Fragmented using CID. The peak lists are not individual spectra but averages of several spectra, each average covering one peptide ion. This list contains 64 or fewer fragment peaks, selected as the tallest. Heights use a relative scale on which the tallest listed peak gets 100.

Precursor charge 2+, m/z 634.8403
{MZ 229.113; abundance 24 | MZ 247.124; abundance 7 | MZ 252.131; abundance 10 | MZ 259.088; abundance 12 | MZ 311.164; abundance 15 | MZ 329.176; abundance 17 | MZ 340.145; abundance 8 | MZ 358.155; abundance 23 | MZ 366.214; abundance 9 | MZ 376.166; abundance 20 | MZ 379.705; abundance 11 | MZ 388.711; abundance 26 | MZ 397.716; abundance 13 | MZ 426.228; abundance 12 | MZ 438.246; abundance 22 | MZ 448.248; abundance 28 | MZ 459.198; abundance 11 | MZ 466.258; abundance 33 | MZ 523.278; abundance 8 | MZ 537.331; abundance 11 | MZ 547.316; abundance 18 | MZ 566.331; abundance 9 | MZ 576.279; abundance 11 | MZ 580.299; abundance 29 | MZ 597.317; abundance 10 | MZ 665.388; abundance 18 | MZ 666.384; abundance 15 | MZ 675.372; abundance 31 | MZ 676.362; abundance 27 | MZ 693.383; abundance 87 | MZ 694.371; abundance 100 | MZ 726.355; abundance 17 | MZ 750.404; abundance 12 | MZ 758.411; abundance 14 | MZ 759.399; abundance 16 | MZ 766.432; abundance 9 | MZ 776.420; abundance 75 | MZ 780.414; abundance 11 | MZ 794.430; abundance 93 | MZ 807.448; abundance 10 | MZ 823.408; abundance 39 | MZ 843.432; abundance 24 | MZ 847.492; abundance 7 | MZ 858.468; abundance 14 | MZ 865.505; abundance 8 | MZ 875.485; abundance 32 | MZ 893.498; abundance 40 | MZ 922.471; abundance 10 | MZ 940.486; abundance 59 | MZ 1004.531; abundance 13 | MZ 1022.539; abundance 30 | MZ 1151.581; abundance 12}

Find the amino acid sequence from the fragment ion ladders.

The precursor sits at m/z 634.8403 with charge 2+, so the neutral mass is 1267.666 Da.

The y ions, taken from the C-terminus, build up from water plus a proton (19.018):
y2 247.124: +228.106 = a gap that fits D + L/I, or E + V, or M + P (order open)
y3 376.166: +129.042 = E
y5 576.279: +200.113 = a gap that fits L/I + S, or T + V (order open)
y? 843.432: +267.153 = a stretch of undetermined residues
y? 940.486: +97.054 = P
How far from the last y ion to MH+? 328.19 = a stretch of undetermined residues

Series: b; read from: N-terminus; start: a proton (1.007):
b? 329.176: +328.169 = a stretch of undetermined residues
b? 426.228: +97.052 = P
b? 523.278: +97.050 = P
b? 580.299: +57.021 = G
b? 693.383: +113.084 = L/I
b? 794.430: +101.047 = T
b? 893.498: +99.068 = V
b? 1022.539: +129.041 = E
b? 1151.581: +129.042 = E
Subtracting water and the last b ion from MH+: 99.08 = V

Reading, N- to C-terminus: (328.169 Da)PPGLTVEEV (unresolved stretches are given as masses). L is written for L/I.

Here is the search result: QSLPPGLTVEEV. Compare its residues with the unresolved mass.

328.169 Da is QSL, whose residues add up to 328.175.
Whole peptide: calculated 1267.666 Da, measured 1267.666.

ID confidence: high, 99%
Peak annotations: b8 = 794.43 | b7 = 693.38 | b8-18 = 776.42 | y9 = 940.49 | b9 = 893.50 | int PPGLT = 466.26 | b9-18 = 875.49 | b7-18 = 675.37 | b10 = 1022.54 | b6 = 580.30 | b7-17 = 676.36 | y8 = 843.43 | y2-18 = 229.11 | y3-18 = 358.16 | y3 = 376.17 | a7 = 665.39 | b3 = 329.18 | a7 M+1 = 666.38 | b3-18 = 311.16 | b10-18 = 1004.53 | b11 = 1151.58 | int EE = 259.09 | b4 = 426.23 | int TVEE = 459.20 | y5 = 576.28 | int PGLTVE = 597.32 | int PPG = 252.13 | y9-18 = 922.47 | a8 = 766.43 | b5 = 523.28 | a9 = 865.51 | y2 = 247.12